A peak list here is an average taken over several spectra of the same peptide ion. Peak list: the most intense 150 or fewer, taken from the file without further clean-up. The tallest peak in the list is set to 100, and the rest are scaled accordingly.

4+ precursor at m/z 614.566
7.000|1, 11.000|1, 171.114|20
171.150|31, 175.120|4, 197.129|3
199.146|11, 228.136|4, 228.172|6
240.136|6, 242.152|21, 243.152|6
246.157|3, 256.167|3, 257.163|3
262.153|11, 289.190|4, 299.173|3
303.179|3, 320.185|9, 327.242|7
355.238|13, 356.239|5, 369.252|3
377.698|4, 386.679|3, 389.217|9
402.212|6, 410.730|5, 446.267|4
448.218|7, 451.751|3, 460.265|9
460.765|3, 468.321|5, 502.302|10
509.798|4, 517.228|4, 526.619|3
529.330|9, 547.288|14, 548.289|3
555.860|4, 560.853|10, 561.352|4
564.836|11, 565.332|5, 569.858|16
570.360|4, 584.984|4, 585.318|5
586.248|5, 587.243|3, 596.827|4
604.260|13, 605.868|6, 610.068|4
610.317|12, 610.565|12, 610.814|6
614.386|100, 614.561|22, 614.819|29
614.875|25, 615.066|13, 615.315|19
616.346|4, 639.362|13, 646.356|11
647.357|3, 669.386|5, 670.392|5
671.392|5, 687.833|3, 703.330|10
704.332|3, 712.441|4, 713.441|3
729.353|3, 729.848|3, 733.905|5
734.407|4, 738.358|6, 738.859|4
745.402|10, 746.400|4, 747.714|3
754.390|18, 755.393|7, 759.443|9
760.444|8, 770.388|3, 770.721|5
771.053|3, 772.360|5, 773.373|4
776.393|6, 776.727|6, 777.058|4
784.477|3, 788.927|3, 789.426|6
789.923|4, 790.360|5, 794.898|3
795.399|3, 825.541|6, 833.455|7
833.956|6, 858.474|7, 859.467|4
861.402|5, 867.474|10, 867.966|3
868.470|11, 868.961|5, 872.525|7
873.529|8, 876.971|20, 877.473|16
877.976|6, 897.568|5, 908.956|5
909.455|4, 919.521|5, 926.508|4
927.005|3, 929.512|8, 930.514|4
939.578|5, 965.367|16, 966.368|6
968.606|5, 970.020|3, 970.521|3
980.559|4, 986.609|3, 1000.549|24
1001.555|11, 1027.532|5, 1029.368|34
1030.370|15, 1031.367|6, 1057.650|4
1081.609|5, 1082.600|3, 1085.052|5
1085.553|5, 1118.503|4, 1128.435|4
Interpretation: KSADDSVSAQEKQTLIDHLNQK
Conf.: 0.99
PTMs: none; Calculated monoisotopic mass: 2454.2350 Da; Protein's organism: Escherichia coli
Labelled peaks: y2-H2O 257.163; y5^2 320.185; y6^2 377.698; b8-H2O^2 386.679; y3 389.217; y4 502.302; b5 517.228; y15^3 584.984; y15^3 13C 585.318; b6-H2O 586.248; b6-H2O 13C 587.243; y10-NH3^2 596.827; b6 604.260; precursor-H2O^4 610.068; precursor-NH3^4 610.317; precursor-NH3^4 13C 610.565; precursor-NH3^4 13C2 610.814; precursor^4 614.561; precursor^4 13C 614.819; precursor^4 13C2 615.066; precursor^4 13C3 615.315; y5 639.362; y11^2 669.386; b13^2 687.833; b7 703.330; b7 13C 704.332; b14-H2O^2 729.353; b14-H2O^2 13C 729.848; y12^2 733.905; y12^2 13C 734.407; b14^2 738.358; b14^2 13C 738.859; y6 754.390; y6 13C 755.393; b21^3 770.388; b21^3 13C 770.721; b21^3 13C2 771.053; b8-H2O 772.360; b8-H2O 13C 773.373; y21^3 776.393; y21^3 13C 776.727; y21^3 13C2 777.058; y13-H2O^2 788.927; y13-NH3^2 789.426; y13-NH3^2 13C 789.923; b8 790.360; b15^2 794.898; b15^2 13C 795.399; y14^2 833.455; y14^2 13C 833.956; b9 861.402; y7 867.474; y7 13C 868.470; y15^2 876.971; y15^2 13C 877.473; y15^2 13C2 877.976; b17^2 908.956; b17^2 13C 909.455; y16^2 926.508; y16^2 13C 927.005; y17^2 970.020; y17^2 13C 970.521; y8 980.559; y18^2 1027.532; y9 1081.609; y9 13C 1082.600; y19^2 1085.052; y19^2 13C 1085.553; b11 1118.503

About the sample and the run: The specimen is from Escherichia coli. Peptides were fragmented with HCD.